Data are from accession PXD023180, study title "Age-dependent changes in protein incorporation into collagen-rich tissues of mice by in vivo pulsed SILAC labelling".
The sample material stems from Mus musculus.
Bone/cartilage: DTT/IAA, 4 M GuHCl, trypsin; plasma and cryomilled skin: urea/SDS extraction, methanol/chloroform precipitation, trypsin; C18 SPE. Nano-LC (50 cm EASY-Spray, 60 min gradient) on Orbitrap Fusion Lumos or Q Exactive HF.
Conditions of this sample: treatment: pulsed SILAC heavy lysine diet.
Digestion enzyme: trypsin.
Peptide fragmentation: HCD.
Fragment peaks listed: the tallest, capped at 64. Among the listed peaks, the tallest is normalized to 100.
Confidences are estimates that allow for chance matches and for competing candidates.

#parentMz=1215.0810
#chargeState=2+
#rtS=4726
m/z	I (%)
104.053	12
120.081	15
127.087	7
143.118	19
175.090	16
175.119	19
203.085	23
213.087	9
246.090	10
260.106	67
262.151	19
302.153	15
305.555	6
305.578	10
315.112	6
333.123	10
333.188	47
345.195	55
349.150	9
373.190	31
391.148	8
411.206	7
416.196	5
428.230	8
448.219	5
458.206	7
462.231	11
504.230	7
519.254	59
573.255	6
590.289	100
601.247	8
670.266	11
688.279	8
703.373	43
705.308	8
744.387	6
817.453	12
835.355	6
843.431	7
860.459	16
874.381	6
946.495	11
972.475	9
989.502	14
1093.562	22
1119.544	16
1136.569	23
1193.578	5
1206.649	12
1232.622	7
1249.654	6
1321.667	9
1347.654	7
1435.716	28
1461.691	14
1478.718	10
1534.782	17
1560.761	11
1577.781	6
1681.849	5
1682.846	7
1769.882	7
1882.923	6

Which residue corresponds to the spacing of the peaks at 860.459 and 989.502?
Peak-to-peak difference 129.043; matches glutamate (E), residue mass 129.043.

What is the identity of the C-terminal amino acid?
Arginine, R.

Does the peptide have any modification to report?
Yes. Modification list: citrullination on R15.

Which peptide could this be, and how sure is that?
AMGIMNSFVNDIFER(cit)IAGEASR
Match confidence: 90%

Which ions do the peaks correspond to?
- 104.053: imm M
- 120.081: imm F
- 175.090: a2
- 175.119: y1
- 203.085: b2
- 246.090: internal MN
- 260.106: b3
- 262.151: y2
- 302.153: internal MGI
- 315.112: internal MNS-H2O
- 333.123: internal MNS
- 333.188: y3
- 345.195: a4
- 349.150: internal NSF
- 373.190: b4
- 416.196: internal GIMN
- 448.219: internal NSFV
- 462.231: y4
- 504.230: b5
- 519.254: y5
- 590.289: y6
- 601.247: b6-NH3
- 688.279: b7-NH3
- 703.373: y7
- 705.308: b7
- 835.355: b8-NH3
- 843.431: y8-NH3
- 860.459: y8
- 972.475: y9-NH3
- 989.502: y9
- 1119.544: y10-NH3
- 1136.569: y10
- 1232.622: y11-NH3
- 1249.654: y11
- 1347.654: y12-NH3
- 1461.691: y13-NH3
- 1478.718: y13
- 1560.761: y14-NH3
- 1577.781: y14

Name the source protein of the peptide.
Histone H2B type 1-C/E/G (H2bc4, Q6ZWY9), residues 59 to 80 (not unique: other genes encoding it, 3).

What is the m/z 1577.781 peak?
Peak m/z 1577.781 -> y14: the last 14 residues (VNDIFERIAGEASR), charge 1+.